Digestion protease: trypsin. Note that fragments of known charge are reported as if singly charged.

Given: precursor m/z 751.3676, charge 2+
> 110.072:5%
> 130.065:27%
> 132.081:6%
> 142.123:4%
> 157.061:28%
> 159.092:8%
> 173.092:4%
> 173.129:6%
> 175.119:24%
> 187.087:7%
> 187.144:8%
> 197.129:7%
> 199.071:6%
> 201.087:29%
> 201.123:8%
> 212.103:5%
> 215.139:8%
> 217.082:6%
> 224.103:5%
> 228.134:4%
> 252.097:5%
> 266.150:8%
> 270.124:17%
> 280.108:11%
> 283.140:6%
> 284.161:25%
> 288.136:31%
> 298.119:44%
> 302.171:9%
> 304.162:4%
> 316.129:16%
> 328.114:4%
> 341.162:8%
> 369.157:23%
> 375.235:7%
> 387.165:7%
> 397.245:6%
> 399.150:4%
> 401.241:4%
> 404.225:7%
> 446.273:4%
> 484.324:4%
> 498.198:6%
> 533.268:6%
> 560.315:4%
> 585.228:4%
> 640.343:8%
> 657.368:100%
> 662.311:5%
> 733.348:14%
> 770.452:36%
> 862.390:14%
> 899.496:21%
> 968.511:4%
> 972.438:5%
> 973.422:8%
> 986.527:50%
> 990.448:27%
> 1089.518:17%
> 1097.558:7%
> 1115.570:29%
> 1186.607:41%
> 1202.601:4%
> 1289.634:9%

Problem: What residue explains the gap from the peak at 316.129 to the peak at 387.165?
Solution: With a residue mass of 71.037, alanine (A) matches the gap of 71.036.

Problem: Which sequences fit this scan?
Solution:
* EWAESELPNASIR	near certain, 99%

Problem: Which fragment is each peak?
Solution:
mz,ion
175.119,y1
375.235,y3
446.273,y4
560.315,y5
657.368,y6
770.452,y7
899.496,y8
986.527,y9
1115.570,y10
1186.607,y11
316.129,b2
387.165,b3
640.343,y6-NH3
968.511,y9-H2O
1097.558,y10-H2O
298.119,b2-H2O
369.157,b3-H2O
498.198,b4-H2O
585.228,b5-H2O
288.136,a2
173.092,internal-AE-CO
173.129,internal-SI-CO
199.071,internal-ES-H2O
201.087,internal-AE
201.123,internal-SI
212.103,internal-PN
217.082,internal-ES
283.140,internal-PNA
159.092,imm. W

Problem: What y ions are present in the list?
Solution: y1, y3, y4, y5, y6, y7, y8, y9, y10 and y11.

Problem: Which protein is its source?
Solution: Dynamin-like GTPase OPA1, mitochondrial (LOC118276643, A0A9R0E016, Spodoptera frugiperda), residues 657 to 669 (shared; other genes: 1).